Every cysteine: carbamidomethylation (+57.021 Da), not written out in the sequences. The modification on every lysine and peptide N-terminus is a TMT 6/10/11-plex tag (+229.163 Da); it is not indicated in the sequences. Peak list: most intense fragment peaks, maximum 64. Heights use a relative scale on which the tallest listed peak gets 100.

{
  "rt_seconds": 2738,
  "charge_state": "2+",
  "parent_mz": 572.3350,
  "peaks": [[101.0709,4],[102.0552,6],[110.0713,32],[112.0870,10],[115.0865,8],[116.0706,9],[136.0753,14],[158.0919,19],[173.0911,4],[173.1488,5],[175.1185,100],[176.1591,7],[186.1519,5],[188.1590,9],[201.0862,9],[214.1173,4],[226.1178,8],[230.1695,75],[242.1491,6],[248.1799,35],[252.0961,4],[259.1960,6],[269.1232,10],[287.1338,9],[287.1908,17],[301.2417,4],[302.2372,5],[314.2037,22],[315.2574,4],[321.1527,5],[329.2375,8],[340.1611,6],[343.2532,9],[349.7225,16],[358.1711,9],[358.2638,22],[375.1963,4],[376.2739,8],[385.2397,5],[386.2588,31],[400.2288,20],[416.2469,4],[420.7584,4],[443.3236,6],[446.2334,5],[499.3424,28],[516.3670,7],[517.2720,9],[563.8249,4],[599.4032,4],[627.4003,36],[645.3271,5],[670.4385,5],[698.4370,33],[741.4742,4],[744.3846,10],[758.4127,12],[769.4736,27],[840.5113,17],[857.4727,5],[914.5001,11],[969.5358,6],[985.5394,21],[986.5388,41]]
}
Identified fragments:
101.0709	imm(Q)
102.0552	imm(E)
112.0870	imm(R-NH3)
158.0919	y1-NH3
173.0911	int AE-CO
175.1185	y1
201.0862	int AE
214.1173	int AAA
230.1695	whole tag
242.1491	int LQ
259.1960	a1
287.1338	y2-NH3
287.1908	b1
358.1711	y3-NH3
358.2638	a2
375.1963	y3
386.2588	b2
446.2334	y4
499.3424	b3
517.2720	y5
563.8249	prec-NH3++
599.4032	a4
627.4003	b4
645.3271	y6
670.4385	a5
698.4370	b5
741.4742	a6
758.4127	y7
769.4736	b6
840.5113	b7
857.4727	y8
Matches:
* GVLQAAAER, secure
Modifications: only the fixed ones
Chemical formula: C46[13C]4H87N14[15N]O15
Theoretical neutral mass: 1142.6611 Da
Share of listed intensity explained: 59%
Bonds covered: 8 of 8
Species: Mus musculus
Neutral mass: 1142.655 Da
Order not fixed by the main ion series: none

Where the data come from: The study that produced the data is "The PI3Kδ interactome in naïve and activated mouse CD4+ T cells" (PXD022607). Organism(s): Mus musculus. Sample conditions: material: CD4+ T cell blasts; extract: streptavidin affinity purification; mixed: p110δ-AviTag vs control pull-down, unstimulated vs TCR-stimulated. Protease: trypsin. MS/MS on Q Exactive Plus, fragmentation by HCD.